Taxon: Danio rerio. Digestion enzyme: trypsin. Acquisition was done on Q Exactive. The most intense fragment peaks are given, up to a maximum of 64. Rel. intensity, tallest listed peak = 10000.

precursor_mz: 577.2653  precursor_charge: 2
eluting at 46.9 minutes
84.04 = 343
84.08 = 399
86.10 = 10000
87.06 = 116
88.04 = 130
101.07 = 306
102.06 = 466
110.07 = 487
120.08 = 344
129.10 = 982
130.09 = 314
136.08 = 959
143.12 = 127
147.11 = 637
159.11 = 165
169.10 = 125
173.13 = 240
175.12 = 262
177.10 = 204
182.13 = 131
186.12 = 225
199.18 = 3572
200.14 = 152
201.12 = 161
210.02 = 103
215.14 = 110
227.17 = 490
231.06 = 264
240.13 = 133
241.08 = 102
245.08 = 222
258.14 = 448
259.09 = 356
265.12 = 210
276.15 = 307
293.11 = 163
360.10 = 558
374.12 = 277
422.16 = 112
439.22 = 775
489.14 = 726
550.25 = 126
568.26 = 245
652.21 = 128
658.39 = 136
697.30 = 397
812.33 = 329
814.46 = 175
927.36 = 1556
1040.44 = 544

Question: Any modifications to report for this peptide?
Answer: No.

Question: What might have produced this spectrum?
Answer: {"IIDDEEYEK": "99%"}

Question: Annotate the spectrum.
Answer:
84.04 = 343 Imm-E-H2O
84.08 = 399 Imm-K-NH3
86.10 = 10000 Imm-L/I
87.06 = 116 n/a
88.04 = 130 Imm-D
101.07 = 306 n/a
102.06 = 466 Imm-E
110.07 = 487 n/a
120.08 = 344 n/a
129.10 = 982 y1-H2O
130.09 = 314 y1-NH3
136.08 = 959 Imm-Y
143.12 = 127 n/a
147.11 = 637 y1
159.11 = 165 n/a
169.10 = 125 n/a
173.13 = 240 n/a
175.12 = 262 n/a
177.10 = 204 n/a
182.13 = 131 n/a
186.12 = 225 n/a
199.18 = 3572 a2
200.14 = 152 n/a
201.12 = 161 n/a
210.02 = 103 n/a
215.14 = 110 n/a
227.17 = 490 b2
231.06 = 264 int DD
240.13 = 133 n/a
241.08 = 102 int EE-H2O
245.08 = 222 int DE
258.14 = 448 y2-H2O
259.09 = 356 int EE
265.12 = 210 int EY-CO
276.15 = 307 y2
293.11 = 163 int EY
360.10 = 558 int DDE
374.12 = 277 int DEE
422.16 = 112 int EEY
439.22 = 775 y3
489.14 = 726 int DDEE
550.25 = 126 y4-H2O
568.26 = 245 y4
652.21 = 128 n/a
658.39 = 136 n/a
697.30 = 397 y5
812.33 = 329 y6
814.46 = 175 n/a
927.36 = 1556 y7
1040.44 = 544 y8